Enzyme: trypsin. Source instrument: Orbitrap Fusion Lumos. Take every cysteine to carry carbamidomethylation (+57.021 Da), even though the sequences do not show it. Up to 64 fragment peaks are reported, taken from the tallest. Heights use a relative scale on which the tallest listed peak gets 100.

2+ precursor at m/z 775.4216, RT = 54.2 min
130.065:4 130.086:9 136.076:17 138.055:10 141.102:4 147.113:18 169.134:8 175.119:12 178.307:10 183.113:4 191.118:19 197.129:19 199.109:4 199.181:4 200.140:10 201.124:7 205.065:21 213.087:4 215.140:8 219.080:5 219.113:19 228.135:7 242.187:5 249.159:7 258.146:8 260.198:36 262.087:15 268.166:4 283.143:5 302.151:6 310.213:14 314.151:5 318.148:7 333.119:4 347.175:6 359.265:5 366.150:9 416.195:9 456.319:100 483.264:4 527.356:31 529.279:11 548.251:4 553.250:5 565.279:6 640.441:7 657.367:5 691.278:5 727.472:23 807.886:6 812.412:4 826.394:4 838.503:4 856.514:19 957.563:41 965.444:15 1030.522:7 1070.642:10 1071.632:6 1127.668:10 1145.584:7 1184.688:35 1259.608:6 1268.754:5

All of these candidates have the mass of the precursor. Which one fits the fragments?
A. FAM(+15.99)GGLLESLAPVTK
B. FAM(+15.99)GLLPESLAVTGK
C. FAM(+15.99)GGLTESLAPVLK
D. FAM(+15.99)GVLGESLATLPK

Answer: C, FAM(+15.99)GGLTESLAPVLK.

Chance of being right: 99%
Peak annotations: 130.09 y1-NH3 | 147.11 y1 | 169.13 int. PV-CO | 183.11 int. SL-H2O | 191.12 a2 | 197.13 int. PV | 201.12 int. SL | 205.07 int. M(+15.99)G | 215.14 int. LT | 219.08 int. AM(+15.99) | 219.11 b2 | 228.14 int. GGL | 242.19 y2-H2O | 260.20 y2 | 262.09 int. M(+15.99)GG | 268.17 int. APV | 302.15 b3-CH4SO | 310.21 int. PVL | 359.27 y3 | 366.15 b3 | 416.20 b5-CH4SO | 456.32 y4 | 527.36 y5 | 529.28 b6-CH4SO | 640.44 y6 | 657.37 y13-H2O(2+) | 727.47 y7 | 838.50 y8-H2O | 856.51 y8 | 957.56 y9 | 1030.52 b11-CH4SO | 1070.64 y10 | 1127.67 y11 | 1184.69 y12